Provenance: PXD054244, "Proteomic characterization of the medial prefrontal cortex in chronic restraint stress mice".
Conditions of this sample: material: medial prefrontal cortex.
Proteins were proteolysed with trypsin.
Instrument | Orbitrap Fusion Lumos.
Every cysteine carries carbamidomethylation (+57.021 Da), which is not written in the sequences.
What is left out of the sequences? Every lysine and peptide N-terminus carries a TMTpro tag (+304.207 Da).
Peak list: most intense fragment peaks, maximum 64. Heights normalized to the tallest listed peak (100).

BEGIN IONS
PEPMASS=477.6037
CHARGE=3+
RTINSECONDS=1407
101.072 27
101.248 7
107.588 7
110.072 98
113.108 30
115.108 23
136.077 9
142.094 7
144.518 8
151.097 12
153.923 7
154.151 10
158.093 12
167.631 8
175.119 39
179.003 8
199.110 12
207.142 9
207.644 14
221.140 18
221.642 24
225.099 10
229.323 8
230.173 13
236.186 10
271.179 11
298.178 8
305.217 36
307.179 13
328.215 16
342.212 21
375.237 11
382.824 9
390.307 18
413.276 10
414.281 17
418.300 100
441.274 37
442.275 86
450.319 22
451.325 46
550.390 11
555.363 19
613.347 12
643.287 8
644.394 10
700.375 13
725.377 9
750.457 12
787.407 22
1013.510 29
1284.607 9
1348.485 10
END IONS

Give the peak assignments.
418.300: b1
110.072: Imm-H
175.119: y1
305.217: intact tag
1013.510: y9
787.407: y7
390.307: a1
700.375: y6
307.179: y5^2
613.347: y5
158.093: y1-NH3
375.237: y3
271.179: y2-NH3
644.394: b3

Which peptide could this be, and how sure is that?
LPESSHTSLR
Estimated confidence: 0.99

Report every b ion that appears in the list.
b1 and b3.

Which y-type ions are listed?
y1, y3, y5, y6, y7 and y9.

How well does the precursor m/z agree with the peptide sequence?
The error is +3.0 ppm relative to the theoretical m/z of 477.6023.

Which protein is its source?
Tubulin-specific chaperone D (Tbcd, Q8BYA0), residues 285 to 294.